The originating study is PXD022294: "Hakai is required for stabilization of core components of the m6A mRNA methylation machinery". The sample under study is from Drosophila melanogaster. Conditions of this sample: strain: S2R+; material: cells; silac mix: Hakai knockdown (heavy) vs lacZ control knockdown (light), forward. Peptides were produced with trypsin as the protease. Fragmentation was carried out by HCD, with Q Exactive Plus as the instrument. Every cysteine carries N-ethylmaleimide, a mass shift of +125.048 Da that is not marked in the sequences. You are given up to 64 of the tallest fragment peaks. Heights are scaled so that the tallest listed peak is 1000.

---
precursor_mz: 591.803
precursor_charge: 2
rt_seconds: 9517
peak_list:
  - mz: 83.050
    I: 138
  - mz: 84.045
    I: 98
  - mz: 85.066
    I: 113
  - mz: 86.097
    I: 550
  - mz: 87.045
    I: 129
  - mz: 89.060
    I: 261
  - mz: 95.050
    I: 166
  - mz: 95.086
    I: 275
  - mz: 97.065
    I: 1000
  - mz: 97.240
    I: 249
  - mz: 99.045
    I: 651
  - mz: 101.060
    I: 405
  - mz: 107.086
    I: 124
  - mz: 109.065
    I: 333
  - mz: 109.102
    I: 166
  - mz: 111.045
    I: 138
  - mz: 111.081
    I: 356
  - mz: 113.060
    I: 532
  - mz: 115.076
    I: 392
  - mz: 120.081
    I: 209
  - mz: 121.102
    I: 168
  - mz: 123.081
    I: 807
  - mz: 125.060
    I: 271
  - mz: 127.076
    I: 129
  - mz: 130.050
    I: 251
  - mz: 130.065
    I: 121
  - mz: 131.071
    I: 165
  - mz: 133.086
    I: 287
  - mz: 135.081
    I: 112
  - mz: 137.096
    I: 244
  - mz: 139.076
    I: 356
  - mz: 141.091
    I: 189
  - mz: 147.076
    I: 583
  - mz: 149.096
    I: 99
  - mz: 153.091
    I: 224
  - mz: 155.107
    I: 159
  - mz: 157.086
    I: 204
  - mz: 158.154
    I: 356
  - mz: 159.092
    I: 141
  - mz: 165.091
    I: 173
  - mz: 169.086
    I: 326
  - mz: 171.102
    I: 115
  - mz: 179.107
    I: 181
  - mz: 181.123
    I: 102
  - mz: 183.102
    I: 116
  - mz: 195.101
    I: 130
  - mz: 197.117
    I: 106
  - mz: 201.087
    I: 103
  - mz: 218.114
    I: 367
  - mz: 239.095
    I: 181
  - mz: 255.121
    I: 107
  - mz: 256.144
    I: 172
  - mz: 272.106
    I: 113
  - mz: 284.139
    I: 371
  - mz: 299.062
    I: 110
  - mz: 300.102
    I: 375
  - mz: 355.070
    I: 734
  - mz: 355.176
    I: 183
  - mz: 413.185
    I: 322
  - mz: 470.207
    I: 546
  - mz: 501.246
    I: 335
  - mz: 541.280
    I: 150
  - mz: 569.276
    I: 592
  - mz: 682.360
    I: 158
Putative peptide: CALGVLPWAQ, probability 0.99
Formula: C55H83N13O14S | Monoisotopic mass: 1181.5903 Da | Share of listed intensity explained: 28% | Species: Drosophila melanogaster | Order taken from the database: C1-A2, P7-W8
Fragment ions: 147.076 -> y1, 218.114 -> y2, 501.246 -> y4, 300.102 -> b2, 413.185 -> b3, 470.207 -> b4, 569.276 -> b5, 682.360 -> b6, 130.050 -> y1-NH3, 201.087 -> y2-NH3, 272.106 -> a2, 541.280 -> a5, 355.176 -> internal PWA, 84.045 -> Imm-Q-NH3, 86.097 -> Imm-L/I, 159.092 -> Imm-W